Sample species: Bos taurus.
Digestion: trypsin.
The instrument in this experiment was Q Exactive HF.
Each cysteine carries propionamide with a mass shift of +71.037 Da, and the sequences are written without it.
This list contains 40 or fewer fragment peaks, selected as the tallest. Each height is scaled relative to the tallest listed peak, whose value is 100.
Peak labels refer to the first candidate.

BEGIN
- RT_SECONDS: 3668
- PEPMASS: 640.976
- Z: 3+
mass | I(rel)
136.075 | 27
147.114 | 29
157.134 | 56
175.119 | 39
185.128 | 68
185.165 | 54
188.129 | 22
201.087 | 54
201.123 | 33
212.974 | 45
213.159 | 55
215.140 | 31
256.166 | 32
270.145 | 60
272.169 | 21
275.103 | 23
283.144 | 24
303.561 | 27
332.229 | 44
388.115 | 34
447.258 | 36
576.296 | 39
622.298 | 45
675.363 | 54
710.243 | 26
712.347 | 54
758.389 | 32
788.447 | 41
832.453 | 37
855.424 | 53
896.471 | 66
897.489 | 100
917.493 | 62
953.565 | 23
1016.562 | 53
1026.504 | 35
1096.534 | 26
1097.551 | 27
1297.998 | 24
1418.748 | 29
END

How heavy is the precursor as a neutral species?
1919.906 Da; that is (m/z − 1.00728) times 3.

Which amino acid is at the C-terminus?
K (lysine).

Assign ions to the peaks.
917.493 [y8]; 675.363 [y6]; 1016.562 [y9]; 332.229 [y3]; 788.447 [y7]; 576.296 [y5]; 447.258 [y4]; 388.115 [b3-H2O]; 758.389 [y14²⁺]; 147.114 [y1]

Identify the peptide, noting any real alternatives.
EEM(ox)GEEAIVELVEN(deam)GKK (very high)